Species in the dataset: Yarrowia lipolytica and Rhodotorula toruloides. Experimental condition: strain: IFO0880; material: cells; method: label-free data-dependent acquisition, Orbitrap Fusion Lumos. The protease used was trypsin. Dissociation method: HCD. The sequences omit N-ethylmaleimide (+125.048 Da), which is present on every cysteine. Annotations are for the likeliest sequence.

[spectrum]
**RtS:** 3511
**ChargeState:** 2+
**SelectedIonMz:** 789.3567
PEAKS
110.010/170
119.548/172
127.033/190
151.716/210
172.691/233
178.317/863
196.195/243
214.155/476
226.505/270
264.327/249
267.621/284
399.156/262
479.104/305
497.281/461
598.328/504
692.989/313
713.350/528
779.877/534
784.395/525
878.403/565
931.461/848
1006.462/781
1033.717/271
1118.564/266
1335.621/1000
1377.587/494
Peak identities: 497.28: y4, 598.33: y5, 713.35: y6, 784.40: y7, 931.46: y8, 1377.59: y11
ID: VTSCMFADTPQPR - 0.99
Modified residues: only the fixed ones | Formula: C67H104N18O22S2 | Calculated mass: 1576.7014 Da | Bond coverage: 6 of 12 | Source protein: Uncharacterized protein (FGENESH: predicted gene_12.47, A0A0K3CS67) | Organism: Rhodotorula toruloides | Measured neutral mass: 1576.699 Da | Order not shown by the fragments: V1-T2, S3-M5, P10-R13